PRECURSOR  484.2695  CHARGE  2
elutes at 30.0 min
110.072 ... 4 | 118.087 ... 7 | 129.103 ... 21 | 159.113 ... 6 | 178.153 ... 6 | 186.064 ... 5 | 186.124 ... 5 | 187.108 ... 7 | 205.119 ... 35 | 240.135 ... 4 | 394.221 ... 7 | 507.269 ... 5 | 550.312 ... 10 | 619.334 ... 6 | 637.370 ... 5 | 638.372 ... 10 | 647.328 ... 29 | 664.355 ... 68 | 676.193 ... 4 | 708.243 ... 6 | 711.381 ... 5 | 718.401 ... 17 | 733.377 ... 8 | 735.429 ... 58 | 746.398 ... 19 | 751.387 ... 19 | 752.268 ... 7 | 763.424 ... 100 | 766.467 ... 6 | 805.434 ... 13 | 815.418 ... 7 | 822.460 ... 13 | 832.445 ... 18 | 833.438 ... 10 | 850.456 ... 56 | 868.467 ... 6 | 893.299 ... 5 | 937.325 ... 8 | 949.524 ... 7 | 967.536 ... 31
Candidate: KQHGVNVSV, very strong
Modified residues: none; Theoretical neutral mass: 966.5247 Da; Precursor mass error: -0.2 ppm; Cleavages seen: 6 of 8; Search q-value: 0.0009; Protein: Ubiquitin-associated protein 2-like (UBAP2L, Q14157); Taxon: Homo sapiens
Interpreted peaks: imm(H) at 110.07 | y1 at 118.09 | y2-H2O at 187.11 | y2 at 205.12 | b2-NH3 at 240.14 | b3 at 394.22 | b5 at 550.31 | b6-NH3 at 647.33 | b6 at 664.36 | y7 at 711.38 | a7 at 735.43 | b7-NH3 at 746.40 | b7 at 763.42 | a8 at 822.46 | b8-H2O at 832.45 | b8-NH3 at 833.44 | b8 at 850.46 | parent at 967.54

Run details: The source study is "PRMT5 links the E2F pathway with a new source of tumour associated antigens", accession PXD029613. The biological material was derived from Homo sapiens. Immunopeptidomics of HLA class I peptides from HCT116 colon cancer cells treated with the PRMT5 inhibitor T1-44 or DMSO vehicle. The aim is to find retained-intron-derived peptides presented on MHC class I after PRMT5 inhibition. Enzyme field: none; sample not digested. The peptides were measured on Orbitrap Fusion Lumos.